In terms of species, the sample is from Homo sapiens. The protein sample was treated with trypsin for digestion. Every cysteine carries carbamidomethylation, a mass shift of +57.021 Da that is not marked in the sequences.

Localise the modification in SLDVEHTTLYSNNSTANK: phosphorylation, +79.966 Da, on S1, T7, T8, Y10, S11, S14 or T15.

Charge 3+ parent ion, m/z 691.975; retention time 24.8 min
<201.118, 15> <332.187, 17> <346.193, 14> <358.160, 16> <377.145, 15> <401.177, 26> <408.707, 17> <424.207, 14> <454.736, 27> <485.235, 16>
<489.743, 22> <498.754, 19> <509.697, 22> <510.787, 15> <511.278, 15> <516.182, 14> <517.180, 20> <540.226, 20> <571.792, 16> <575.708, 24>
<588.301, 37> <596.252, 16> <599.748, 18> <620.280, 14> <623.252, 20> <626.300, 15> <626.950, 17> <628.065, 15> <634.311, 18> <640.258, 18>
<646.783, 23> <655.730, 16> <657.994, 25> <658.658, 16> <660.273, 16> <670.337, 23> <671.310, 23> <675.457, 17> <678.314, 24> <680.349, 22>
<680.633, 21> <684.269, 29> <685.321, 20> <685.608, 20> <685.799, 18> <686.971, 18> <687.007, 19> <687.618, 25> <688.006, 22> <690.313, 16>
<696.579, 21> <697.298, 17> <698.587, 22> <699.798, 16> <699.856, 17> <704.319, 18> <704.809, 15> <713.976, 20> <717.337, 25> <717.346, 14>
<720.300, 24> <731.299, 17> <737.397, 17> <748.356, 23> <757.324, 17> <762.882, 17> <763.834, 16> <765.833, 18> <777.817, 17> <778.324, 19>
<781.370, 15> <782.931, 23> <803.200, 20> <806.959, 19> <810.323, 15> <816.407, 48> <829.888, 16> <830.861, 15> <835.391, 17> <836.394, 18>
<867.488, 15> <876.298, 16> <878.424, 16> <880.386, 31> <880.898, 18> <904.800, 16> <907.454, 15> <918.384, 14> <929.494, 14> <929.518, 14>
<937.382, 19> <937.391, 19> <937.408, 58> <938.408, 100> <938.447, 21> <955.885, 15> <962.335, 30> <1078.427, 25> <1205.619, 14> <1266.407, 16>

It is Y10, and not S11, that fits b10(2+) at 620.280 and y8 at 835.391. b9(2+) at 498.754, y10(2+) at 596.252 and y9 at 1078.427 will fit Y10 but will not fit T8. b9(2+) at 498.754, y11(2+) at 646.783 and y9 at 1078.427 can be matched with the modification on Y10, but not with it on T7. With the modification at Y10, the peptide reads SLDVEHTTLY[+79.9663]SNNSTANK.

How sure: 0.95
Fragment assignments:
332.187 y3
634.311 y6
748.356 y7
835.391 y8
1078.427 y9
596.252 y10(2+)
646.783 y11(2+)
697.298 y12(2+)
765.833 y13(2+)
937.408 y16(2+)
498.754 b9(2+)
620.280 b10(2+)
777.817 b13(2+)
757.324 y13-17(2+)
489.743 b9-18(2+)
955.885 b17-17(2+)
778.324 b13(2+) isotope
836.394 y8 isotope